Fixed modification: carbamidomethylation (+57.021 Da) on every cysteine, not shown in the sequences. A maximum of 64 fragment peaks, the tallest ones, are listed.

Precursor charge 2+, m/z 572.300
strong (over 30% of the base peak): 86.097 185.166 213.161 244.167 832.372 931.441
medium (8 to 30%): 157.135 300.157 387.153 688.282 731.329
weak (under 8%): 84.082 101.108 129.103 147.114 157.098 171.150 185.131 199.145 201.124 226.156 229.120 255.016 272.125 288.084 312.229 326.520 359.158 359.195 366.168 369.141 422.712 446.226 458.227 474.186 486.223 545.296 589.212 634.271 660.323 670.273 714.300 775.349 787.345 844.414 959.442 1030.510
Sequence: LVVGDDVSDPK
Confidence in the match: very strong
Share of listed intensity explained: 77%; Bond coverage: 10 of 10; Residues whose order the peaks leave open: none
Peak assignments: 185.166 a2, 244.167 y2, 213.161 b2, 931.441 y9, 86.097 imm. L/I, 832.372 y8, 387.153 internal VGDD, 660.323 y6, 446.226 y4, 226.156 y2-H2O, 775.349 y7, 129.103 y1-H2O, 545.296 y5, 171.150 internal VV-CO, 1030.510 y10, 157.098 internal VG, 147.114 y1, 359.195 y3, 272.125 internal VGD, 199.145 internal VV, 84.082 imm. K-NH3, 288.084 internal GDD, 312.229 b3, 101.108 imm. K
Likely also present: ALDLPNCNAR, 2+, precursor 572.28. Ions: 185.131 b2, 300.157 b3, 634.271 y5, 731.329 y6, 844.414 y7, 959.442 y8

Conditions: Cleavage enzyme: trypsin. The data come from Q Exactive.